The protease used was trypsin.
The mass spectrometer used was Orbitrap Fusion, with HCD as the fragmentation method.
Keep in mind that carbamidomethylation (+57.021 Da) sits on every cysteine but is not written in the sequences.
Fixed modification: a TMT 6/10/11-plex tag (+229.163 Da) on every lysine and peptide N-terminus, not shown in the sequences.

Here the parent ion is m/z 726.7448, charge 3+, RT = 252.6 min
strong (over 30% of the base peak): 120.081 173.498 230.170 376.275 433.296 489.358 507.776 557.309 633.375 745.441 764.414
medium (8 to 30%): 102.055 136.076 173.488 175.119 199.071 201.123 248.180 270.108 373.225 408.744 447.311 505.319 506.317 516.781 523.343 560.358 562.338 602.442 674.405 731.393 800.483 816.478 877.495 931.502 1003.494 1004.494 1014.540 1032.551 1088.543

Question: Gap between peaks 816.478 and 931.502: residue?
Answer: Taking the difference yields 115.024, in agreement with aspartate (D), residue mass 115.027.

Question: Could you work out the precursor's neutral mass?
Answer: 2177.213 Da. Working: subtract the proton mass 1.00728 from the m/z, then multiply by 3.

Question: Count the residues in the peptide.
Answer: Residue count: 17.

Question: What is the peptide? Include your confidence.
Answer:
1) LYPAAADTVVAIMAEGK (0.99)

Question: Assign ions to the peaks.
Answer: 376.275 y1, 433.296 y2, 562.338 y3, 633.375 y4, 764.414 y5, 877.495 y6, 506.317 b2, 674.405 b4, 745.441 b5, 816.478 b6, 931.502 b7, 1032.551 b8, 1014.540 b8-H2O, 201.123 int TV, 102.055 immonium E, 136.076 immonium Y, 230.170 cleaved tag

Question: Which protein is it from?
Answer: Malignant T-cell-amplified sequence (A0A8D0PD46), residues 123 to 139; number of other genes with the same peptide: 3.

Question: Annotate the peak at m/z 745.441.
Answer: The peak at m/z 745.441 is the ion b5, which here means the first 5 residues (LYPAA), charge 1+.

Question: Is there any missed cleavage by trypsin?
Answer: None.

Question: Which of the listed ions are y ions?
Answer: y1, y2, y3, y4, y5 and y6.